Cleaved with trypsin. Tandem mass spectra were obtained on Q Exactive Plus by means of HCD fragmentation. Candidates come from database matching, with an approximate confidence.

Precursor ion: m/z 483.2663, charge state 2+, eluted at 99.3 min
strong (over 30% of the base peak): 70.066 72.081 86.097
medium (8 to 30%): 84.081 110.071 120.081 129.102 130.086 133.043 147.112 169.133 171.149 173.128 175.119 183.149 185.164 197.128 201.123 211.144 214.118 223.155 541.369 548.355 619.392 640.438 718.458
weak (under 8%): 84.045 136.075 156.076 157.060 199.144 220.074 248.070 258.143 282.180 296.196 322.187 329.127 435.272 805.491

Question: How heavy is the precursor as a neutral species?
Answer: (m/z − 1.00728) × 2 = 964.518 Da.

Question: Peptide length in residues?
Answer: A total of 8 residues.

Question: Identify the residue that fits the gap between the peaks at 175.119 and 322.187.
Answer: Observed difference: 147.068. Matching residue: phenylalanine (F). Residue mass: 147.068.

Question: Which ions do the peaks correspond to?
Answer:
  175.119 y1
  322.187 y2
  435.272 y3
  548.355 y4
  619.392 y5
  718.458 y6
  805.491 y7
  248.070 b2
  329.127 b3-H2O
  133.043 a1
  220.074 a2
  258.143 int. SVA
  72.081 Imm-V
  86.097 Imm-L/I
  120.081 Imm-F

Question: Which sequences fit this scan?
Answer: C[Carbamidomethyl]SVALLFR 0.99

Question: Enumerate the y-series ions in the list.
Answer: y1, y2, y3, y4, y5, y6 and y7.

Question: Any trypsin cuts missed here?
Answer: None.

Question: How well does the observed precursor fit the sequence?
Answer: Calc. m/z 483.2655, error +1.7 ppm.

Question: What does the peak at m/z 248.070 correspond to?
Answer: Peak at m/z 248.070, assigned b2: the first 2 residues (CS), charge 1+.